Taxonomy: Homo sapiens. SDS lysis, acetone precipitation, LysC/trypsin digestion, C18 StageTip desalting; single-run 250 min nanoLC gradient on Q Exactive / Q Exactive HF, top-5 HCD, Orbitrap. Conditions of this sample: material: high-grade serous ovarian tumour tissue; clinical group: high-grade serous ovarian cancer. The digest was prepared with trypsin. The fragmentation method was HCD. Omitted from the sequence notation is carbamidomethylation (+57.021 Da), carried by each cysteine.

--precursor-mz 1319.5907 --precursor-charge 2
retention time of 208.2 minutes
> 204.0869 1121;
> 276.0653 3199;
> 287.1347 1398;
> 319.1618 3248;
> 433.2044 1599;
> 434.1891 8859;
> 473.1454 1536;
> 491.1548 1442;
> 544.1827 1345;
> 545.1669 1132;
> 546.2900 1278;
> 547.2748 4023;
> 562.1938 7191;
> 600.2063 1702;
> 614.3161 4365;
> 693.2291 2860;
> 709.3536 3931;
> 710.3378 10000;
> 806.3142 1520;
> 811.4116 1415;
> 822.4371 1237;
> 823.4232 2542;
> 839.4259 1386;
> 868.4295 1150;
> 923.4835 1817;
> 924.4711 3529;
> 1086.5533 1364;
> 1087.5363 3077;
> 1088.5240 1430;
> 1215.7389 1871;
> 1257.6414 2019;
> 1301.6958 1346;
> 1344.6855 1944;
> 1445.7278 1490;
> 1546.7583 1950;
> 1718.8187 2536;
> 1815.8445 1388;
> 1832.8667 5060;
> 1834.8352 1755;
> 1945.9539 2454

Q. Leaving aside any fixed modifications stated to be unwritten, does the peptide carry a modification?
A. Yes. On the peptide: deamidation on N21.

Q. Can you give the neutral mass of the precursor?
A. 2637.167 Da, the result of (m/z minus 1.00728) times 2.

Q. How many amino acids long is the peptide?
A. Residue count: 24.

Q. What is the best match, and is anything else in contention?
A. DCSQAMLNGDTTSGLYTIYLN(+0.98)GDK (prob. 99%)

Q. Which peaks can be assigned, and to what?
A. 276.0653: b2; 287.1347: internal SQA; 319.1618: y3; 434.1891: y4; 473.1454: b4-H2O; 491.1548: b4; 544.1827: b5-H2O; 545.1669: b5-NH3; 547.2748: y5; 562.1938: b5; 693.2291: b6; 710.3378: y6; 806.3142: b7; 823.4232: y7; 924.4711: y8; 1087.5363: y9; 1257.6414: y11; 1344.6855: y12; 1445.7278: y13; 1546.7583: y14; 1718.8187: y16; 1815.8445: y17-NH3; 1832.8667: y17; 1945.9539: y18

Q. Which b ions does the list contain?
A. b2, b4, b5, b6 and b7.